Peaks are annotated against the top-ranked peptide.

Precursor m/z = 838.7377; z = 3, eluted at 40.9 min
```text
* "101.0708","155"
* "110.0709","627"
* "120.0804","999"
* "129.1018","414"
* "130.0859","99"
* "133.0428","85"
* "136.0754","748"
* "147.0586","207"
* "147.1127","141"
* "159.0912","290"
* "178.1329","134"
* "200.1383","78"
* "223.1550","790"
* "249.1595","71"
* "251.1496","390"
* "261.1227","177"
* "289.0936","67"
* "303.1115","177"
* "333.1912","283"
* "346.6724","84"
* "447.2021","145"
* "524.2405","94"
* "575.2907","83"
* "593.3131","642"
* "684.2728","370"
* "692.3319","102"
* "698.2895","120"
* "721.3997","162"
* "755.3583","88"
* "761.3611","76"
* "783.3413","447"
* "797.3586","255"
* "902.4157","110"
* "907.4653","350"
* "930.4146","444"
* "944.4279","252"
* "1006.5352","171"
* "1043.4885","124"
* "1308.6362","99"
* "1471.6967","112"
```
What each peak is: 147.1127 y1 | 333.1912 y2 | 593.3131 y4 | 721.3997 y5 | 907.4653 y7 | 1006.5352 y8 | 1308.6362 y10 | 1471.6967 y11 | 755.3583 y18³⁺ | 251.1496 b2 | 524.2405 b5 | 684.2728 b6 | 783.3413 b7 | 930.4146 b8 | 1043.4885 b9 | 129.1018 y1-H2O | 130.0859 y1-NH3 | 223.1550 a2 | 902.4157 a8 | 261.1227 int. PY | 303.1115 int. C(+71.04)Q | 447.2021 int. PYW | 101.0708 Q immonium | 110.0709 H immonium | 120.0804 F immonium | 133.0428 C(cam) immonium | 136.0754 Y immonium | 159.0912 W immonium
Likeliest peptide: HISEGC(+57.02)VFIYC(+71.04)QVGEKPYWK (confidence 75%)
Observed mass: 2513.191 Da

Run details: The sample was prepared from Homo sapiens. The enzyme used for digestion was trypsin. Tandem mass spectra were obtained on LTQ Orbitrap Velos by means of HCD fragmentation.